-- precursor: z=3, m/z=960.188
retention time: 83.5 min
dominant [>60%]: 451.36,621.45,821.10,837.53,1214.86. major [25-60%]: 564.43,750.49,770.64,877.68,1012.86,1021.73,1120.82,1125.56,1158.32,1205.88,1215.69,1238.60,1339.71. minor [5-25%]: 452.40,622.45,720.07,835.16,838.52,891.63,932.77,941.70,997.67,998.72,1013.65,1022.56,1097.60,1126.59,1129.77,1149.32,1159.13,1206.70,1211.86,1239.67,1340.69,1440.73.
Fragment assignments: 451.36 (y1), 452.40 (y1 13C), 564.43 (y2), 621.45 (y3), 622.45 (y3 13C), 720.07 (y11 2+), 750.49 (y4), 770.64 (y12 2+), 821.10 (y13 2+), 835.16 (b16 2+), 837.53 (y5), 838.52 (y5 13C), 877.68 (y14 2+), 891.63 (b17 2+), 941.70 (y15 2+), 1021.73 (b19 2+), 1097.60 (y7 or a10), 1120.82 (b21-H2O 2+), 1125.56 (b10), 1126.59 (b10 13C), 1129.77 (b21 2+), 1149.32 (b22-H2O 2+), 1158.32 (b22 2+), 1205.88 (b23-H2O 2+), 1211.86 (y20 2+), 1214.86 (b23 2+), 1238.60 (b11), 1239.67 (b11 13C), 1339.71 (b12), 1340.69 (b12 13C), 1440.73 (b13)
Interpretation: TLNQPDSQLQLTTGNGLFLSEGLK(+304.21)
Estimated confidence: 99%
PTMs: a TMTpro tag on K24 | Bonds covered: 13 of 23 | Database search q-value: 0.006 | Order taken from the database: T1-Q4, P5-L9, G14-G16, F18-L19

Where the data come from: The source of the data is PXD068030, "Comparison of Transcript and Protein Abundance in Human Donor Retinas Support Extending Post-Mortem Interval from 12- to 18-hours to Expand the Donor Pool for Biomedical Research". In terms of species, the sample is from Homo sapiens. Experimental condition: material: retina (macular punch inferior to fovea); mixed in multiplex: post-mortem interval 12 h and 18 h, 7 donors; fraction: high pH fraction 26% acetonitrile. The protease here was trypsin. These are CID spectra acquired on Orbitrap Eclipse. The fragment scans are low resolution (about ±0.5 m/z).